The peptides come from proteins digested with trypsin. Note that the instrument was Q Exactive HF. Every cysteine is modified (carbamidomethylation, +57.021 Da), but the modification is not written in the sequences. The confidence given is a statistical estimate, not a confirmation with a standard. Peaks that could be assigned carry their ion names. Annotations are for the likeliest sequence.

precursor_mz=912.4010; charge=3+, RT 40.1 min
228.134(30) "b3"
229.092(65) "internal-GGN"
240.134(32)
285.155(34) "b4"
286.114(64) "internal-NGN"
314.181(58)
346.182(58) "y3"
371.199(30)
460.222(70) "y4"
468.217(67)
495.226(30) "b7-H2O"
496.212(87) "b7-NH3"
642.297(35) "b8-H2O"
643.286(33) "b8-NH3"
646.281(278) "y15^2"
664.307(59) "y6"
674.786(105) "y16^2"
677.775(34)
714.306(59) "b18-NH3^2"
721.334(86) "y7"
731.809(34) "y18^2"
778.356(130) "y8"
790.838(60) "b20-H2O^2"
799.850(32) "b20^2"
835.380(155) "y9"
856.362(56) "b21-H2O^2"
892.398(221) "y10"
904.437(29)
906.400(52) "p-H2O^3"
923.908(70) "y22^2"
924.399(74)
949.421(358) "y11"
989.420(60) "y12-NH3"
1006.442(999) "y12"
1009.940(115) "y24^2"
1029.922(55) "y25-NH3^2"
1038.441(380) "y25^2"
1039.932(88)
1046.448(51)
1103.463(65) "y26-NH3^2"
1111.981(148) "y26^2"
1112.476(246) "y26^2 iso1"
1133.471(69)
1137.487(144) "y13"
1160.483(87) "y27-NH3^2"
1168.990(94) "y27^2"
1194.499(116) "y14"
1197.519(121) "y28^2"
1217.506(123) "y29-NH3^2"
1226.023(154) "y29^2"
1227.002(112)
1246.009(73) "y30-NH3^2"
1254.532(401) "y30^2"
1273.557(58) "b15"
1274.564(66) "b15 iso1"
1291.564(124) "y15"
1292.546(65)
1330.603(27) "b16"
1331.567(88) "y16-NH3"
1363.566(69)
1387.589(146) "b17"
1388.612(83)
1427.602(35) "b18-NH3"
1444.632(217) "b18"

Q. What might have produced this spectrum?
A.
1. GGIGGGNFGGDRGGNGGGPGMGGGGGGGFNGNR, 99%

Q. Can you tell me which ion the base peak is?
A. Ion: y12. m/z: 1006.442. Corresponds to the last 12 residues (GGGGGGGFNGNR), charge 1+.

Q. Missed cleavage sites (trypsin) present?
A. 1, namely after R12.

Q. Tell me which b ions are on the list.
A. b3, b4, b15, b16, b17, b18 and b20.

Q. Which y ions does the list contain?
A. y3, y4, y6, y7, y8, y9, y10, y11, y12, y13, y14, y15, y16, y18, y22, y24, y25, y26, y27, y28, y29 and y30.